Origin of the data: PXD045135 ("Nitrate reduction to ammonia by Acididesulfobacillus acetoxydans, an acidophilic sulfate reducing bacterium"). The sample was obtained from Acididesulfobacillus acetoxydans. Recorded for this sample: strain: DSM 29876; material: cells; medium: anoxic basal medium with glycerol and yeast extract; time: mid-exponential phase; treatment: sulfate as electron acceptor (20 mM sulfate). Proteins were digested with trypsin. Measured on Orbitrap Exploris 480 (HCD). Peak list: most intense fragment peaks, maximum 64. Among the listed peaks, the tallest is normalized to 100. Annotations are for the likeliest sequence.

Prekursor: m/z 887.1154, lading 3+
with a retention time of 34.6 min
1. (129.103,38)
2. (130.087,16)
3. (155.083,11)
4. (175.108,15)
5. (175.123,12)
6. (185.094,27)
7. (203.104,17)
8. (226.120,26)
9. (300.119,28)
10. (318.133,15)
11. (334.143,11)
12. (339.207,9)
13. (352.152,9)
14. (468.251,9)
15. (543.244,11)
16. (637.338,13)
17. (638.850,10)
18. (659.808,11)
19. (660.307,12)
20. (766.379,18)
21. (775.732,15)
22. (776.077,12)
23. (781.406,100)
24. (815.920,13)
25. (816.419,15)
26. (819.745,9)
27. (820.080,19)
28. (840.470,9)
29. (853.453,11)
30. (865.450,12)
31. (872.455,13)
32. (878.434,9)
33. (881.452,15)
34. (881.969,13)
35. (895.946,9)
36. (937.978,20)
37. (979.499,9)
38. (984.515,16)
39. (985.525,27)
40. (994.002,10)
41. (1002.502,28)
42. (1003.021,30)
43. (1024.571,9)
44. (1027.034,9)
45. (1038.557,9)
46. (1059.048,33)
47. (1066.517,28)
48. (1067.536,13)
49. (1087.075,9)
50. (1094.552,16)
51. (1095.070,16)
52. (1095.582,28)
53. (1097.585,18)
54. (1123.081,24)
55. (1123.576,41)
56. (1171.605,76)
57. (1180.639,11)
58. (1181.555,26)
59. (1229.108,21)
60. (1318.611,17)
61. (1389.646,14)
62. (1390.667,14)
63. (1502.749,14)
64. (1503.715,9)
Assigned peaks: internal PG 155.083, a2 175.108, y1 175.123, b2-H2O 185.094, b2 203.104, internal PGA 226.120, b3-H2O 300.119, b3 318.133, internal PGAL 339.207, internal PGALE 468.251, b6 543.244, y5 637.338, y11^2+ 659.808, y11^2+ M+1 660.307, y6 766.379, y21^3+ 781.406, y14^2+ 815.920, y14^2+ M+1 816.419, y22^3+ 819.745, y22^3+ M+1 820.080, y7 865.450, y15^2+ 872.455, precursor-NH3^3+ 881.452, y16^2+ 937.978, y8 979.499, y17-NH3^2+ 994.002, y17^2+ 1002.502, y18^2+ 1059.048, y9 1066.517, y19^2+ 1094.552, y20^2+ 1123.081, y20^2+ M+1 1123.576, y21^2+ 1171.605, y10 1181.555, y22^2+ 1229.108, y11 1318.611, y12 1389.646, y13 1502.749
Peptide matches:
- TTDPGALEMLKIAHDSNVETVFDR (firm)
PTMs: none | Formula: C114H183N31O40S | Calculated mass: 2658.2959 Da | Precursor error: +10.7 ppm | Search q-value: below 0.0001 | Taxon: Acididesulfobacillus acetoxydans | Neutral mass: 2658.324 Da | Residues whose order the peaks leave open: T20-D23